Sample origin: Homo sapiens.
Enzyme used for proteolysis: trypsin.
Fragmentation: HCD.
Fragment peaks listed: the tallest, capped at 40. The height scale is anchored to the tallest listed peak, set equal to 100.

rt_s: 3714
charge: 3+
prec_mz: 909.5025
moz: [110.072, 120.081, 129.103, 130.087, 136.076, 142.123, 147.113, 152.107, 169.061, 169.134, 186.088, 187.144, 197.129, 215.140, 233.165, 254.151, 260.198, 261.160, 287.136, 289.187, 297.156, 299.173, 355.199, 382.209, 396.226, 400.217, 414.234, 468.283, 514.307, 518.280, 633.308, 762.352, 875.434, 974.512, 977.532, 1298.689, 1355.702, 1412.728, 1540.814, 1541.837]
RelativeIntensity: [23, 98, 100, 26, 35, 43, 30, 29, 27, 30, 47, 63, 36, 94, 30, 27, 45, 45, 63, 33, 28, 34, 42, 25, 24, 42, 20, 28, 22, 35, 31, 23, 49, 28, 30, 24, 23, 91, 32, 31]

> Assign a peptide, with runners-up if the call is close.
LTGQLFLGGSIVKGGPVQVLEDEELK (0.99)

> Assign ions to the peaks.
120.08 (immonium F) | 129.10 (y1-H2O) | 130.09 (y1-NH3) | 147.11 (y1) | 186.09 (GQ internal) | 187.14 (a2) | 197.13 (b2-H2O) | 215.14 (b2) | 233.17 (LF-CO internal) | 254.15 (b3-H2O) | 260.20 (y2) | 261.16 (LF internal) | 287.14 (TGQ internal) | 299.17 (GQL internal) | 382.21 (b4-H2O) | 400.22 (b4) | 518.28 (y4) | 633.31 (y5) | 762.35 (y6) | 875.43 (y7) | 974.51 (b10) | 977.53 (y19²⁺) | 1298.69 (y11) | 1355.70 (y12) | 1412.73 (y13) | 1540.81 (y14)